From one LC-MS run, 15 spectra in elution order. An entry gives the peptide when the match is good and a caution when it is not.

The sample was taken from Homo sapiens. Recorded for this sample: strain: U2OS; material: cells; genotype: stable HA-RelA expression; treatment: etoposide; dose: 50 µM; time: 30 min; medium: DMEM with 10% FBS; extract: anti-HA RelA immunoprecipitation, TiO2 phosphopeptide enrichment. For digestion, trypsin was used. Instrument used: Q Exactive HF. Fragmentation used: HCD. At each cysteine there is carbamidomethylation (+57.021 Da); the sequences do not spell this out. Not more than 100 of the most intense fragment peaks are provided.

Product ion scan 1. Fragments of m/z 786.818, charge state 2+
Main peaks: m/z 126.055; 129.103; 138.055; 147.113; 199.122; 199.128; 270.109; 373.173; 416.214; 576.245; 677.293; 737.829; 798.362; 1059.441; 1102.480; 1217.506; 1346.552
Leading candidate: KEDLS[+79.9663]QDTCPGDK [0.99]
Backbone bonds with an ion: 5 of 12
Peak identities:
147.113 → y1
416.214 → y4
576.245 → y5
677.293 → y6
373.173 → b3
129.103 → y1-H2O
1102.480 → y10-H3PO4
1217.506 → y11-H3PO4
1346.552 → y12-H3PO4
798.362 → b7-H3PO4
1059.441 → b9-H3PO4
737.829 → precursor-H3PO4²⁺
270.109 → internal-PGD

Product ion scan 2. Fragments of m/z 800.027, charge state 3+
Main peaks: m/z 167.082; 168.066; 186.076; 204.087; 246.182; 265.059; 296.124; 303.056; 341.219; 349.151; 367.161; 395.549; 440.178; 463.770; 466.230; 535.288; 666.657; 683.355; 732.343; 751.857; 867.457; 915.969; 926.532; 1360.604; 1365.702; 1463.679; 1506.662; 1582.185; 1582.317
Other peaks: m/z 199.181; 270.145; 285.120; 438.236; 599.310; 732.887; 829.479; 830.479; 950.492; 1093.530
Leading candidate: SSQPS[+79.9663]PTAVPASDS[+79.9663]PPTKQEVK [0.55]; SS[+79.9663]QPSPTAVPASDS[+79.9663]PPTKQEVK [0.15]; S[+79.9663]SQPSPTAVPASDS[+79.9663]PPTKQEVK [0.10]; SSQPS[+79.9663]PTAVPAS[+79.9663]DSPPTKQEVK [0.05]
Same sequence; the site is what is uncertain.
Peak identities (top candidate):
246.182 → y2
829.479 → y7
926.532 → y8
463.770 → y8²⁺
1093.530 → y9
1463.679 → y13
732.343 → y13²⁺
599.310 → y11-H3PO4²⁺
1365.702 → y13-H3PO4
683.355 → y13-H3PO4²⁺
732.887 → y14-H3PO4²⁺
867.457 → y17-H3PO4²⁺
285.120 → b3-H2O
270.145 → internal-PTA

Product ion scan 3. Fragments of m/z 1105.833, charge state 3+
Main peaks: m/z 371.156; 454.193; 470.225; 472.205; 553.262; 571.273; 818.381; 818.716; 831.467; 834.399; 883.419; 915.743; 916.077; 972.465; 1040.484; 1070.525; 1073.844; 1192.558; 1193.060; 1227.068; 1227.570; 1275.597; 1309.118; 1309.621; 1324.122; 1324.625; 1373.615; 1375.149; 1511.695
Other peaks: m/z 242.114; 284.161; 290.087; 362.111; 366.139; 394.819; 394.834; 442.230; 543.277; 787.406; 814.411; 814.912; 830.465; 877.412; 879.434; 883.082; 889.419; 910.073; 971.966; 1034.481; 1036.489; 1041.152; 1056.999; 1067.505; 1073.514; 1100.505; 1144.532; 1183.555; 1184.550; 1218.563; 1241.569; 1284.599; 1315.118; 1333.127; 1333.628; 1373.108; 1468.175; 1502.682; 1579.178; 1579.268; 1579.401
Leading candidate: VPSGETPPS[+79.9663]PSQEGEEGSGLSRPGEAGLGGQER [0.85]
Backbone bonds with an ion: 10 of 32
Peak identities:
787.406 → y8
1070.525 → y11
814.411 → y17²⁺
971.966 → y20²⁺
1036.489 → y21²⁺
1100.505 → y22²⁺
1192.558 → y24²⁺
1373.108 → y27²⁺
284.161 → b3
470.225 → b5
571.273 → b6
1183.555 → y24-H2O²⁺
1227.068 → y25-H3PO4²⁺
1324.122 → y27-H3PO4²⁺
553.262 → b6-H2O
834.399 → b9-H3PO4
1275.597 → b13-H3PO4
442.230 → a5
543.277 → a6
242.114 → internal-PSG
362.111 → internal-PPS[+79.9663]
371.156 → internal-PSGE
472.205 → internal-PSGET
814.912 → y17²⁺ 13C
972.465 → y20²⁺ 13C
1193.060 → y24²⁺ 13C
1227.570 → y25-H3PO4²⁺ 13C
1324.625 → y27-H3PO4²⁺ 13C
1373.615 → y27²⁺ 13C

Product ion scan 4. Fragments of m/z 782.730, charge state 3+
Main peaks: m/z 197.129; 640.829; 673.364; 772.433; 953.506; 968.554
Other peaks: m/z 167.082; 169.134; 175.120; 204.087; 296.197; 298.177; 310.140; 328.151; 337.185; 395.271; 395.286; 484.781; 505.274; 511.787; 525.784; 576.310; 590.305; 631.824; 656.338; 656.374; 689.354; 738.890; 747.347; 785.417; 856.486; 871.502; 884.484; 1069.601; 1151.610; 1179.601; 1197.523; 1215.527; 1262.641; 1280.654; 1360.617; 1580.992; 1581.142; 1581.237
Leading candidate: RKELEEVS[+79.9663]PETPVVPATTQR [0.99]
Backbone bonds with an ion: 11 of 19
Peak identities:
175.120 → y1
505.274 → y4
576.310 → y5
673.364 → y6
337.185 → y6²⁺
772.433 → y7
871.502 → y8
968.554 → y9
484.781 → y9²⁺
1069.601 → y10
656.374 → b5
785.417 → b6
884.484 → b7
656.338 → y6-NH3
953.506 → b8-H3PO4
525.784 → b9-H3PO4²⁺
1179.601 → b10-H3PO4
590.305 → b10-H3PO4²⁺
1280.654 → b11-H3PO4
1360.617 → b11-H2O
640.829 → b11-H3PO4²⁺
689.354 → b12-H3PO4²⁺
738.890 → b13-H3PO4²⁺
856.486 → a7
169.134 → internal-PV-CO
197.129 → internal-PV
296.197 → internal-PVV
298.177 → internal-TPV
310.140 → internal-PET-H2O
328.151 → internal-PET

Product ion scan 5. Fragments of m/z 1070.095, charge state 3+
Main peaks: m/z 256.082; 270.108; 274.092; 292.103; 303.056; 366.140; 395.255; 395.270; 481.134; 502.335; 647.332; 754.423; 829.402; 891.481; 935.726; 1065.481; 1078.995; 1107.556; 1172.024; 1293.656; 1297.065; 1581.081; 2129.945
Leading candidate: GTEPS[+79.9663]TDGETS[+79.9663]EAESNYSVSEHHDTILR [0.30]; GT[+79.9663]EPSTDGETS[+79.9663]EAESNYSVSEHHDTILR [0.25]; GTEPS[+79.9663]TDGET[+79.9663]SEAESNYSVSEHHDTILR [0.10]; GTEPST[+79.9663]DGETS[+79.9663]EAESNYSVSEHHDTILR [0.10]
Same sequence; the site is what is uncertain.
Peak identities (top candidate):
502.335 → y4
754.423 → y6
891.481 → y7
1107.556 → y9
1293.656 → y11
647.332 → y11²⁺
829.402 → y14²⁺
1078.995 → y19-H3PO4²⁺
1172.024 → y21-H3PO4²⁺
270.108 → b3-H2O
481.134 → internal-PS[+79.9663]TD

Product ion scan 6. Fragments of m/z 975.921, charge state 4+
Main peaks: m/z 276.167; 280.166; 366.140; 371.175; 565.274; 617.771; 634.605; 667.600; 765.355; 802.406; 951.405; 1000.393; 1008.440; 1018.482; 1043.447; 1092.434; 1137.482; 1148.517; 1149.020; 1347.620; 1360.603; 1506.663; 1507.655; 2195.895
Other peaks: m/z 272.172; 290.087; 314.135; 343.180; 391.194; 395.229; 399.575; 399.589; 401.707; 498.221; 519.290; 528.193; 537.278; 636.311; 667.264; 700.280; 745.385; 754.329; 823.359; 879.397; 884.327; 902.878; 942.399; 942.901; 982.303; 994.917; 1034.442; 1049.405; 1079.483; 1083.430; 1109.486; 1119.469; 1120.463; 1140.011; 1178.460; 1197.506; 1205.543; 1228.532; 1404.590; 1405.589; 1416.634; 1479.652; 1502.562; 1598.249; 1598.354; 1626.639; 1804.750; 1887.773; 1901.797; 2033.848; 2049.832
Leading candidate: AGADIHAENEEPLCPLPSPPTSDSDS[+79.9663]DSEGPEKDTR [0.45]; AGADIHAENEEPLCPLPSPPTSDS[+79.9663]DSDSEGPEKDTR [0.45]
Same sequence; the site is what is uncertain.
Peak identities (top candidate):
276.167 → y2
391.194 → y3
519.290 → y4
745.385 → y6
802.406 → y7
401.707 → y7²⁺
1018.482 → y9
1502.562 → y13
1000.393 → y18²⁺
667.264 → y18³⁺
1092.434 → y20²⁺
1197.506 → y22²⁺
565.274 → b6
636.311 → b7
765.355 → b8
879.397 → b9
1008.440 → b10
1137.482 → b11
617.771 → b12²⁺
1347.620 → b13
1507.655 → b14
754.329 → b14²⁺
1404.590 → y13-H3PO4
1804.750 → y17-H3PO4
902.878 → y17-H3PO4²⁺
1901.797 → y18-H3PO4
994.917 → y19-H3PO4²⁺
1043.447 → y20-H3PO4²⁺
1083.430 → y20-H2O²⁺
1148.517 → y22-H3PO4²⁺
1228.532 → y23-H3PO4²⁺
1119.469 → b11-H2O
1120.463 → b11-NH3
537.278 → a6
1109.486 → a11
1479.652 → a14
371.175 → internal-PLC
395.229 → internal-PLPS
498.221 → internal-PPTSD
667.600 → y18³⁺ 13C
1149.020 → y22-H3PO4²⁺ 13C
1405.589 → y13-H3PO4 13C

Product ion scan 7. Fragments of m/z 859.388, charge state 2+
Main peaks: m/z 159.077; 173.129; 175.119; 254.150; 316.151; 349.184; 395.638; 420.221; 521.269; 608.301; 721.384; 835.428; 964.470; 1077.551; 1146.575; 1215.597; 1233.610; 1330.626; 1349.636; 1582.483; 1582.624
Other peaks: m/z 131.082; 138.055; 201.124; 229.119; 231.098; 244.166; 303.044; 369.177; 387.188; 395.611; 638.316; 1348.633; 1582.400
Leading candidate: ASIDSS[+79.9663]LENLSTASSR [0.90]; ASIDS[+79.9663]SLENLSTASSR [0.05]
Same sequence; the site is what is uncertain.
Backbone bonds with an ion: 11 of 15
Peak identities (top candidate):
175.119 → y1
349.184 → y3
420.221 → y4
521.269 → y5
608.301 → y6
721.384 → y7
835.428 → y8
964.470 → y9
1077.551 → y10
159.077 → b2
387.188 → b4
1146.575 → y11-H3PO4
1233.610 → y12-H3PO4
1348.633 → y13-H3PO4
254.150 → b3-H2O
369.177 → b4-H2O
131.082 → a2
244.166 → a3
173.129 → internal-SI-CO
201.124 → internal-SI
229.119 → internal-ID
316.151 → internal-SID
1349.636 → y13-H3PO4 13C

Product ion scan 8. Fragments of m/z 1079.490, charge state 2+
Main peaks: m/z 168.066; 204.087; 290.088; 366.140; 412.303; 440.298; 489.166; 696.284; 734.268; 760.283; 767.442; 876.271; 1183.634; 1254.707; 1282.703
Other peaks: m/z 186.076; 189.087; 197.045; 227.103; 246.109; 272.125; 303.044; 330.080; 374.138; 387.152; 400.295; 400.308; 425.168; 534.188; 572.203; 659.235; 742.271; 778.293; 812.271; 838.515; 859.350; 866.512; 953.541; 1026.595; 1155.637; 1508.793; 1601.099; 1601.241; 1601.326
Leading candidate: RLAVPTEVSTEVPEM[+15.9949]DTS[+79.9663]T [0.50]; RLAVPTEVSTEVPEM[+15.9949]DT[+79.9663]ST [0.35]
Same sequence; the site is what is uncertain.
Peak identities (top candidate):
876.271 → y7
440.298 → b4
767.442 → b7
866.512 → b8
953.541 → b9
1183.634 → b11
1282.703 → b12
1508.793 → b14
189.087 → y2-H3PO4
778.293 → y7-H3PO4
812.271 → y7-CH4SO
412.303 → a4
838.515 → a8
1155.637 → a11
1254.707 → a12
374.138 → internal-PEM[+15.9949]
489.166 → internal-PEM[+15.9949]D

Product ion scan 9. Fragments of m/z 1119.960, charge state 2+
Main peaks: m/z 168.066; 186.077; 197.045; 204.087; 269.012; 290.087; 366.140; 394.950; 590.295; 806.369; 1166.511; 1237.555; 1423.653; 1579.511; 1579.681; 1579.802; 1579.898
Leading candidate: S[+79.9663]NSCSSISVASCISEWEQK [0.40]; SNSCS[+79.9663]SISVASCISEWEQK [0.20]; SNS[+79.9663]CSSISVASCISEWEQK [0.15]; SNSCSS[+79.9663]ISVASCISEWEQK [0.10]
Same sequence; the site is what is uncertain.
Peak identities (top candidate):
590.295 → y4
806.369 → y6
1166.511 → y9
1237.555 → y10
1423.653 → y12

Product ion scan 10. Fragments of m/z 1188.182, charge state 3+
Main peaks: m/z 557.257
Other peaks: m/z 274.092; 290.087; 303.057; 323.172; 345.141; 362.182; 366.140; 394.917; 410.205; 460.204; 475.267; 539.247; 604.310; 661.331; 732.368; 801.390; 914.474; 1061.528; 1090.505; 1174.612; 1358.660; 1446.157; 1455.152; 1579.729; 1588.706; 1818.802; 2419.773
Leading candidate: [-17.0265]-QLHLEGASLELS[+79.9663]DDDTESKTSDVNETQPPQSE [0.75]
Peak identities:
460.204 → y4
557.257 → y5
362.182 → b3
475.267 → b4
604.310 → b5
661.331 → b6
732.368 → b7
410.205 → b8²⁺
1061.528 → b10
1174.612 → b11
345.141 → y3-H2O
539.247 → y5-H2O
801.390 → b8-H2O
914.474 → b9-H2O
1358.660 → b13-H3PO4
1588.706 → b15-H3PO4
1818.802 → b17-H3PO4
323.172 → internal-QPP

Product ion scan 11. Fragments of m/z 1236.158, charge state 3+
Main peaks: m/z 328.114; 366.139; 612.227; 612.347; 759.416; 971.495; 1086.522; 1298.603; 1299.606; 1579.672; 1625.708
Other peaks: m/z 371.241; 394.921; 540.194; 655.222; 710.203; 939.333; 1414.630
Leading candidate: FFNSSGSSDASIGDPS[+79.9663]QSDDPDDPDDPDFPGSPVR [0.10]; FFNS[+79.9663]SGSSDASIGDPSQSDDPDDPDDPDFPGSPVR [0.10]; FFNSS[+79.9663]GSSDASIGDPSQSDDPDDPDDPDFPGSPVR [0.10]; FFNSSGSSDAS[+79.9663]IGDPSQSDDPDDPDDPDFPGSPVR [0.10]
Same sequence; the site is what is uncertain.
Peak identities (top candidate):
371.241 → y3
612.347 → y6
759.416 → y7
971.495 → y9
1086.522 → y10
1298.603 → y12
1625.708 → y15
328.114 → internal-DDP
540.194 → internal-PDDPD
655.222 → internal-PDDPDD
710.203 → internal-PS[+79.9663]QSDD
1299.606 → y12 13C

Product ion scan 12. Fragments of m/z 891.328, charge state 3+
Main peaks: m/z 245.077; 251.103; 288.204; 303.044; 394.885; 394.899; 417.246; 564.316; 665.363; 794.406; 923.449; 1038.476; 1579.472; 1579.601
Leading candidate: DYGDGELS[+79.9663]GDGDEDEDEETFELR [0.75]; DY[+79.9663]GDGELSGDGDEDEDEETFELR [0.15]
Same sequence; the site is what is uncertain.
Peak identities (top candidate):
288.204 → y2
417.246 → y3
564.316 → y4
665.363 → y5
794.406 → y6
923.449 → y7
1038.476 → y8
251.103 → a2
245.077 → internal-DE

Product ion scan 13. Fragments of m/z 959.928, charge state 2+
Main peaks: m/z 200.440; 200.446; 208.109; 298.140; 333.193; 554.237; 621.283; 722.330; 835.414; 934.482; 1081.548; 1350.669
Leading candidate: DSLSS[+79.9663]PGNFVLTCQWK [0.60]; DSLS[+79.9663]SPGNFVLTCQWK [0.15]; DS[+79.9663]LSSPGNFVLTCQWK [0.15]
Same sequence; the site is what is uncertain.
Peak identities (top candidate):
333.193 → y2
621.283 → y4
722.330 → y5
835.414 → y6
934.482 → y7
1081.548 → y8
298.140 → b3-H2O

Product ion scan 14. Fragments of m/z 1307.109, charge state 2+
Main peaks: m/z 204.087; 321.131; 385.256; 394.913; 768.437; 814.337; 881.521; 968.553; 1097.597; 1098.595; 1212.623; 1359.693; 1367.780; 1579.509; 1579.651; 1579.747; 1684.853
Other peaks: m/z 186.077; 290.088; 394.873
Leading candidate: VTFGEDLS[+79.9663]PEVFDESLPANTPLR [0.80]; VT[+79.9663]FGEDLSPEVFDESLPANTPLR [0.10]
Same sequence; the site is what is uncertain.
Peak identities (top candidate):
385.256 → y3
768.437 → y7
881.521 → y8
968.553 → y9
1097.597 → y10
1212.623 → y11
1359.693 → y12
1684.853 → y15
1098.595 → y10 13C

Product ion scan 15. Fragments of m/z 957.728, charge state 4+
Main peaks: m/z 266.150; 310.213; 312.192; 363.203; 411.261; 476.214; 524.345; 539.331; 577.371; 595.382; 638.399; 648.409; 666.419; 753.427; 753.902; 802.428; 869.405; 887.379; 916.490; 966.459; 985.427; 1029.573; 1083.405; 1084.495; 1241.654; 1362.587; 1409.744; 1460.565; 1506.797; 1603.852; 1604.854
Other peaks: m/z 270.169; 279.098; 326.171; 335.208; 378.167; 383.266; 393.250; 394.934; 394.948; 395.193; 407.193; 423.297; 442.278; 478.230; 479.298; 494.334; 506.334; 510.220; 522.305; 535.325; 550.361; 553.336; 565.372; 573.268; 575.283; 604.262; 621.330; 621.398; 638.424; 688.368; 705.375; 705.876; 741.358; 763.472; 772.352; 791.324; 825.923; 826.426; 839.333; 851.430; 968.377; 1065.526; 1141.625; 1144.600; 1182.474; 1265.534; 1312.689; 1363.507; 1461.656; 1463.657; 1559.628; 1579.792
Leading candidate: TPLVLAAPPPDS[+79.9663]PPAEDVYDVPPPAPDLYDVPPGLR [0.95]
Backbone bonds with an ion: 18 of 35
Peak identities:
442.278 → y4
539.331 → y5
270.169 → y5²⁺
638.399 → y6
753.427 → y7
916.490 → y8
1029.573 → y9
1144.600 → y10
1241.654 → y11
621.330 → y11²⁺
1312.689 → y12
1409.744 → y13
705.375 → y13²⁺
1506.797 → y14
753.902 → y14²⁺
1603.852 → y15
802.428 → y15²⁺
312.192 → b3
411.261 → b4
524.345 → b5
595.382 → b6
666.419 → b7
763.472 → b8
522.305 → y5-NH3
393.250 → b4-H2O
506.334 → b5-H2O
577.371 → b6-H2O
648.409 → b7-H2O
1141.625 → b12-H3PO4
383.266 → a4
638.424 → a7
266.150 → internal-APP
279.098 → internal-YD
310.213 → internal-PLV
326.171 → internal-PDL
363.203 → internal-APPP
378.167 → internal-DVY
395.193 → internal-PPAE
407.193 → internal-PPPD
423.297 → internal-PLVL
478.230 → internal-PPAPD
494.334 → internal-PLVLA
510.220 → internal-PPAED
565.372 → internal-PLVLAA
575.283 → internal-PPPAPD
604.262 → internal-PDLYD
705.876 → y13²⁺ 13C
1604.854 → y15 13C